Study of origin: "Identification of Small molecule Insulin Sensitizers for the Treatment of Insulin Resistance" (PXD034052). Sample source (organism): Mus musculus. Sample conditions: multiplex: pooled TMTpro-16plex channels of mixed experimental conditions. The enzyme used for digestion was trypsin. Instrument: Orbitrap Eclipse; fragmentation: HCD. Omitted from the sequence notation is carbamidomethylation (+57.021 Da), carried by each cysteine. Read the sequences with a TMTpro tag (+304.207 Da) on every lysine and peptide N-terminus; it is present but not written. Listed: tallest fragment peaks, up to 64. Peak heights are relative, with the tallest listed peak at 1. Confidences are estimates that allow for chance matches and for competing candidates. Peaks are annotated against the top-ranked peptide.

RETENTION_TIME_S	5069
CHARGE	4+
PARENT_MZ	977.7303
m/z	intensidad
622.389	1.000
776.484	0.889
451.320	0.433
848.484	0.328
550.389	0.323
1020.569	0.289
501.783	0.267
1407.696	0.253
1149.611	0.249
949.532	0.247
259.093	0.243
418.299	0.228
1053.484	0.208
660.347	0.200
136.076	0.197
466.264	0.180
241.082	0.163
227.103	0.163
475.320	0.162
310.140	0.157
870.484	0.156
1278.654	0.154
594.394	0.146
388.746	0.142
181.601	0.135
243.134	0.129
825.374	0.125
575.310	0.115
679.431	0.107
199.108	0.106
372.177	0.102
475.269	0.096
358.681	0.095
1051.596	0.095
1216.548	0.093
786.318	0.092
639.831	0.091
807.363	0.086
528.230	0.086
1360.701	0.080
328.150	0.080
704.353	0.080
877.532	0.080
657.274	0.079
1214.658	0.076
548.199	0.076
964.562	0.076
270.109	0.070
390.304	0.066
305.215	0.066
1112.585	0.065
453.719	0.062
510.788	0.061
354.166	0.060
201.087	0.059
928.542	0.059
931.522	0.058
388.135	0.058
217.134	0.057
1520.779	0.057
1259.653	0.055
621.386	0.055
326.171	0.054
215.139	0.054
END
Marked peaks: 660.347 is y_6, 870.484 is y_8 +PI, 1112.585 is y_11 +GGQ, 1259.653 is y_12 +F, 1360.701 is y_13 +T, 825.374 is b_5, 1053.484 is b_7 +VE, 1216.548 is b_8 +Y, 807.363 is b_5-H2O, 136.076 is immonium Y, 305.215 is whole tag
Match: DGSCTVEYIPFTPGDYDVNITFGGQPIPGSPFR, good, 90%
PTMs: only the fixed ones
Molecular formula: C171[13C]7H260N40[15N]2O55S
Calculated mass: 3906.8735 Da
Cleavages seen: 8 of 32
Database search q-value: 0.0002
Taxon: Mus musculus
Neutral mass: 3906.892 Da
Order not fixed by the main ion series: D1-T5, V6-E7, I9-I20, G23-Q25, P26-I27, P28-R33